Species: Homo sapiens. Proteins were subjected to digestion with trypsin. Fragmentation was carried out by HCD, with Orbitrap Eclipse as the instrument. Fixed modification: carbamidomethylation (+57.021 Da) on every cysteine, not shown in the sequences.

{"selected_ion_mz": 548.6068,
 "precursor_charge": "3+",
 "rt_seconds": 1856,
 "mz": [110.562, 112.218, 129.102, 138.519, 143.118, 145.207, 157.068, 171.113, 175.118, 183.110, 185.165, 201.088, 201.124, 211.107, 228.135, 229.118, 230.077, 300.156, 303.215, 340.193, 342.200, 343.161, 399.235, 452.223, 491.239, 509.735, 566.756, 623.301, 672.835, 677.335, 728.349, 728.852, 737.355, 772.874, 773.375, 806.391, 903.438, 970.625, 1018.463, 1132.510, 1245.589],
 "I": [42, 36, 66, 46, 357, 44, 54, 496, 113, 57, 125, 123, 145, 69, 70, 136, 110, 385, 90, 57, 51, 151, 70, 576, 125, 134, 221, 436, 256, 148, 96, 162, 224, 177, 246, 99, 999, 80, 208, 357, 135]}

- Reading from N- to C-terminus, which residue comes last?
  Arginine, written R.

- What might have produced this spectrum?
  VAEVLNDPENMEKR
Confidence in the match: confident, 99%

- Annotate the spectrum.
  143.118	a2
171.113	b2
175.118	y1
201.088	int AE
201.124	int EV-28
211.107	int EV-18
228.135	int LN
229.118	int EV
230.077	int ND
300.156	b3
303.215	y2
342.200	int EVL
343.161	int LND
452.223	y7^2
509.735	y8^2
566.756	y9^2
623.301	y10^2
672.835	y11^2
677.335	y5
728.349	y12-18^2
728.852	y12-17^2
737.355	y12^2
772.874	y13^2
773.375	y13^2 13C
806.391	y6
903.438	y7
1018.463	y8
1132.510	y9
1245.589	y10

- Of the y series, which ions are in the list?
  y1, y2, y5, y6, y7, y8, y9, y10, y11, y12 and y13.